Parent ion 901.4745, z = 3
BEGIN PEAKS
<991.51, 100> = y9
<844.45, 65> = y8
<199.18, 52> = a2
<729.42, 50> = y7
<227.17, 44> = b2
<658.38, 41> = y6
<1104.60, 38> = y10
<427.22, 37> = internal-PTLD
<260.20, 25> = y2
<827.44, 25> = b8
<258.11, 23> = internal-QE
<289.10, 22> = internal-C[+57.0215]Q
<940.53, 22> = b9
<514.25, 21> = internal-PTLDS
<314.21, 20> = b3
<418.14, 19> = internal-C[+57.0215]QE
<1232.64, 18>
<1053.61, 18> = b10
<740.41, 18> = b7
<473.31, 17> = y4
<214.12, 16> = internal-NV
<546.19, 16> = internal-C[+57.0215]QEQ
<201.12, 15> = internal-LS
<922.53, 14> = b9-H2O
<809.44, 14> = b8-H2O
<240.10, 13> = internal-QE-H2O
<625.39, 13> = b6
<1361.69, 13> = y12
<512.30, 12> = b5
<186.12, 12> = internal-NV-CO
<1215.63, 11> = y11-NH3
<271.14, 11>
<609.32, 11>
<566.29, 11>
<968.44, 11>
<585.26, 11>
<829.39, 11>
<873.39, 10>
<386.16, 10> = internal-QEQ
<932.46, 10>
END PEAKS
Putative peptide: ILSPTLDSLLC[+57.0215]QEQLFDAGQNVIK [near certain]
Modifications: carbamidomethylation on C11 | Molecular formula: C119H196N30O39S | Calculated monoisotopic mass: 2701.3997 Da | Cleavages seen: 16 of 23 | From protein: FERM domain-containing protein (TRIADDRAFT_19795, B3RHY4) | Neutral mass: 2701.402 Da

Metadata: Taxon: Trichoplax sp. H2. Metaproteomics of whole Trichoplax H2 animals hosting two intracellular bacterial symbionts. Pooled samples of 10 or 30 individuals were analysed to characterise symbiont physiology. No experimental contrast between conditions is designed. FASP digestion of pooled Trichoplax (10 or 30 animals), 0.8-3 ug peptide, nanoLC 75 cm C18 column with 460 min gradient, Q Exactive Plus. Sample details: material: whole animals. Cleaved with trypsin. Acquired with HCD fragmentation.